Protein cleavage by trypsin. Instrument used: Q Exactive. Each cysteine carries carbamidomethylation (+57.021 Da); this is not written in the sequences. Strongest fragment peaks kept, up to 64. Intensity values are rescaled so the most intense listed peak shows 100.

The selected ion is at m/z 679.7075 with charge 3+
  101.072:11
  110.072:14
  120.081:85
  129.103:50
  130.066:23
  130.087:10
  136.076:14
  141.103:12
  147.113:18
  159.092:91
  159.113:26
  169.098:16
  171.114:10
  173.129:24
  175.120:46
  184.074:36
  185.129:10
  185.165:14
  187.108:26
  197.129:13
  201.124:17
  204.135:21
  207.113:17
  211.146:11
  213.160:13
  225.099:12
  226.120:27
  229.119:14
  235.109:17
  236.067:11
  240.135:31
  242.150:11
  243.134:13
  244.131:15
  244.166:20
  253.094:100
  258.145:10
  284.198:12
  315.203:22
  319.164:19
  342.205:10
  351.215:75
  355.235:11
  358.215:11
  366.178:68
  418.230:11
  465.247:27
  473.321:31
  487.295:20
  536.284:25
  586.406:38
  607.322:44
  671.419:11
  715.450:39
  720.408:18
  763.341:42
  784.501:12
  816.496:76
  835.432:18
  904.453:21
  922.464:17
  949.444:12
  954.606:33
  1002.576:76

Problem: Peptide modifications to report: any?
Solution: None to report.

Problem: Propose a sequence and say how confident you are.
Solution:
1. DHLVAALDSIWTELGIKR (almost certain, 99%)

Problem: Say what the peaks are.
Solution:
- b2, 253.094
- W immonium, 159.092
- y7, 816.496
- y8, 1002.576
- b3, 366.178
- y1, 175.120
- b6, 607.322
- y6, 715.450
- y5, 586.406
- y4, 473.321
- b4, 465.247
- b5, 536.284
- int SI-CO, 173.129
- b9-H2O, 904.453
- b8, 835.432
- b7, 720.408
- int SI, 201.124
- b9, 922.464
- H immonium, 110.072
- int LV-CO, 185.165
- int LD, 229.119
- int LV, 213.160
- int EL, 243.134
- a2, 225.099
- int LVA, 284.198
- int LVAA, 355.235
- int VAA, 242.150
- int VA, 171.114
- int AL, 185.129

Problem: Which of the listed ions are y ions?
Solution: y1, y4, y5, y6, y7 and y8.